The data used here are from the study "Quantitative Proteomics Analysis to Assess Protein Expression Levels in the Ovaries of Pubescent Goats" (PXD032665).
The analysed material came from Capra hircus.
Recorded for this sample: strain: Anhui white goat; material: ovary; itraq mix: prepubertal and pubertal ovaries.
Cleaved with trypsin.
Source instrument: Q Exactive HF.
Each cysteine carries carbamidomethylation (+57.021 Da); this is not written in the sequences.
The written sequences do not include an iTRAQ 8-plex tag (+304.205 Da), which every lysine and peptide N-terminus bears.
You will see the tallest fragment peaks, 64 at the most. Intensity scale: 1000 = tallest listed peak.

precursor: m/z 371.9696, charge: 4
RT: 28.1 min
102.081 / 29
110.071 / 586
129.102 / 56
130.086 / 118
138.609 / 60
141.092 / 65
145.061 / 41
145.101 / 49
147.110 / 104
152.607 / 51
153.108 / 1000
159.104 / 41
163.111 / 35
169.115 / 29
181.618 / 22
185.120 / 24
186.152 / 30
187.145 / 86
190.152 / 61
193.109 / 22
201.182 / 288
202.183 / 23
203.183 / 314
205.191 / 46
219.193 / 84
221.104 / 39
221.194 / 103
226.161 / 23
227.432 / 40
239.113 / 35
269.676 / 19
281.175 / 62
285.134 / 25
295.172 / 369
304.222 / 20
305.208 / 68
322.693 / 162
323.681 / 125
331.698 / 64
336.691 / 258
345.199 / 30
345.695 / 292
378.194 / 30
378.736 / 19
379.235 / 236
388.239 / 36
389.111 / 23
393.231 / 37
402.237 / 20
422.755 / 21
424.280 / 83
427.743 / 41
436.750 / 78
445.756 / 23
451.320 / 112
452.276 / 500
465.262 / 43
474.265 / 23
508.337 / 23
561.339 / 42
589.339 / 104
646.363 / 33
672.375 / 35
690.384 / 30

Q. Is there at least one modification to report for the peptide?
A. Modifications to report: none.

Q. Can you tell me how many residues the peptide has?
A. Length: 8 residues.

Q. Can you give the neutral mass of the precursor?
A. 1483.849 Da, which is the difference m/z − 1.00728 multiplied by 4.

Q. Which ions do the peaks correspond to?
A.
451.320	y1
226.161	y1^2+
269.676	y2^2+
345.199	y7^3+
452.276	b1
589.339	b2
295.172	b2^2+
690.384	b3
345.695	b3^2+
402.237	b4^2+
445.756	b5^2+
474.265	b6^2+
672.375	b3-H2O
336.691	b3-H2O^2+
393.231	b4-H2O^2+
436.750	b5-H2O^2+
465.262	b6-H2O^2+
424.280	a1
561.339	a2
145.061	int SG
221.104	int HT-H2O
239.113	int HT
110.071	imm(H)
305.208	cleaved tag

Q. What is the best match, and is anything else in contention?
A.
* FHTISGSK (very high, 98%)

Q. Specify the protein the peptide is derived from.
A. Heterogeneous nuclear ribonucleoprotein A/B (HNRNPAB, A0A452FKD5), residues 216 to 223; the same sequence is also encoded elsewhere (other genes: 3).